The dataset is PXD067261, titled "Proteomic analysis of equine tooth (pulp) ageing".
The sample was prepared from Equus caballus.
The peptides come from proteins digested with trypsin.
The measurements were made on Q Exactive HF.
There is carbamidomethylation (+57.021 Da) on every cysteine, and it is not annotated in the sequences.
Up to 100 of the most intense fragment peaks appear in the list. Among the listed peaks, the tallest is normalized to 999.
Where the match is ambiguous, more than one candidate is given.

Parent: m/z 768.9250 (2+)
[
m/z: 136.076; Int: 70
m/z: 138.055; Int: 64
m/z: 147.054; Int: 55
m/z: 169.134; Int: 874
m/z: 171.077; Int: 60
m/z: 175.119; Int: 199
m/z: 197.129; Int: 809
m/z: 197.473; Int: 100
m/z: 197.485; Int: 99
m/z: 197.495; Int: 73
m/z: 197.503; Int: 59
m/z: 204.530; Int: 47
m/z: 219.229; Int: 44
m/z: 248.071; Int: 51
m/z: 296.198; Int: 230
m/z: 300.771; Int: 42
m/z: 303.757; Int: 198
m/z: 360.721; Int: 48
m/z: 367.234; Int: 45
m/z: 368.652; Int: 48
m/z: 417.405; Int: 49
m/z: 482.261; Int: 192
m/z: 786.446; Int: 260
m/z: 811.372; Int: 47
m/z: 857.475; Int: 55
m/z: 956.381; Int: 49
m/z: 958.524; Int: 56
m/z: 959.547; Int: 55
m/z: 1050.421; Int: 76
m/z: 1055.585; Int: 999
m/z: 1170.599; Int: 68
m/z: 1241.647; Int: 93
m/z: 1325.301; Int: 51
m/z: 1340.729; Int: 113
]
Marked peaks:
175.119,y1
786.446,y7
857.475,y8
958.524,y9
1055.585,y10
1241.647,y12
1340.729,y13
197.129,b2
296.198,b3
367.234,b4
482.261,b5
169.134,a2
Call: PVVADPTAPNVTVTR
P(correct): 99%
Chemical formula: C67H113N19O22
Mass error: +3.1 ppm
Share of listed intensity explained: 73%
Cleavages seen: 8 of 14
Protein: Rho GDP dissociation inhibitor beta (ARHGDIB, A0A9L0TM36)
Organism: Equus caballus
Observed mass: 1535.835 Da
Residues the ladder does not order: P1-V2, P9-T14